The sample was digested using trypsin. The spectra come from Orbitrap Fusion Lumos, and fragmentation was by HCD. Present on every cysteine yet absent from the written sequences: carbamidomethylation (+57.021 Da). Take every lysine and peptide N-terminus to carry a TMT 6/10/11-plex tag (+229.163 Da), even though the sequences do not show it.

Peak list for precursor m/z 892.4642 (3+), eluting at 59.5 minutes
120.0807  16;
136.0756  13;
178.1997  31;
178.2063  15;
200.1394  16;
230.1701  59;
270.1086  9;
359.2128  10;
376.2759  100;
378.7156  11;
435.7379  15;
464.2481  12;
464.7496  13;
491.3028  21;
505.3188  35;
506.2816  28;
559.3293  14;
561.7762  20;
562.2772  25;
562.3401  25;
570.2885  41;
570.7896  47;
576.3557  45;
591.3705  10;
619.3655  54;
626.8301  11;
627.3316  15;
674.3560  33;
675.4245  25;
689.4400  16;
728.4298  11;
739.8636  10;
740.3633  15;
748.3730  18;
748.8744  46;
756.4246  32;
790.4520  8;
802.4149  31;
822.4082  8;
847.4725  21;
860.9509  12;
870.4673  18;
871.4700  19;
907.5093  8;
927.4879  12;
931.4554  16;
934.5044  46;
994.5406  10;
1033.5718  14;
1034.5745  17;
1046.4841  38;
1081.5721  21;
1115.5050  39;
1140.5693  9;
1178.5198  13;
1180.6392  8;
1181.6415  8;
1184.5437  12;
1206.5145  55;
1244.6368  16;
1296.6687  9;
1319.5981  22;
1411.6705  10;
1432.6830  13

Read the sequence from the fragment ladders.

The neutral mass calculated from the precursor m/z 892.4642 and charge 3+ is 2674.371 Da.

Reading from the C-terminal end, the y series starts at water plus a proton (19.018):
y1 376.2759: +357.2581 = K(+229.16)
y2 491.3028: +115.0269 = D
y3 562.3401: +71.0373 = A
y4 675.4245: +113.0844 = L/I
y5 790.4520: +115.0275 = D
y6 847.4725: +57.0205 = G
y7 934.5044: +87.0319 = S
y8 1033.5718: +99.0674 = V
y9 1180.6392: +147.0674 = F
From the last y ion up to MH+: 1494.74 = an unread stretch

Series: b; read from: N-terminus; start: a proton (1.007):
b1 359.2128: +358.2055 = E with the terminal +229.16
b2 506.2816: +147.0688 = F
b3 619.3655: +113.0839 = L/I
b4 756.4246: +137.0591 = H
b5 870.4673: +114.0427 = N
b6 927.4879: +57.0206 = G

Joining the ladders at b 927.4879 and y 1180.6392: 568.26 = an unread stretch

Combined: EFLHNG[568.26]FVSGDLADK. These steps give only the mass of each gap. L = Leu or Ile.

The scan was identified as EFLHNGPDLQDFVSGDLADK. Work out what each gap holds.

PDLQD accounts for the 568.26 gap (calc. 568.249).
Whole peptide: calculated 2674.364 Da, measured 2674.371.

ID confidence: confident, 99%
Ions assigned: 376.2759 is y1 +K | 491.3028 is y2 +D | 562.3401 is y3 +A | 675.4245 is y4 +L | 790.4520 is y5 +D | 847.4725 is y6 +G | 934.5044 is y7 +S | 1033.5718 is y8 +V | 1180.6392 is y9 +F | 359.2128 is b1 +E | 506.2816 is b2 +F | 619.3655 is b3 +L | 756.4246 is b4 +H | 378.7156 is b4 2+ | 870.4673 is b5 +N | 435.7379 is b5 2+ | 927.4879 is b6 +G | 464.2481 is b6 2+ | 570.2885 is b8 2+ +PD | 626.8301 is b9 2+ +L | 748.3730 is b11 2+ +QD | 561.7762 is b8-NH3 2+ | 739.8636 is b11-NH3 2+ | 591.3705 is a3 | 728.4298 is a4 | 270.1086 is internal GPD | 120.0807 is immonium F | 230.1701 is intact tag | 464.7496 is b6 2+ isotope | 562.2772 is b8-NH3 2+ isotope | 570.7896 is b8 2+ isotope | 627.3316 is b9 2+ isotope | 740.3633 is b11-NH3 2+ isotope | 871.4700 is b5 isotope | 1034.5745 is y8 isotope | 1181.6415 is y9 isotope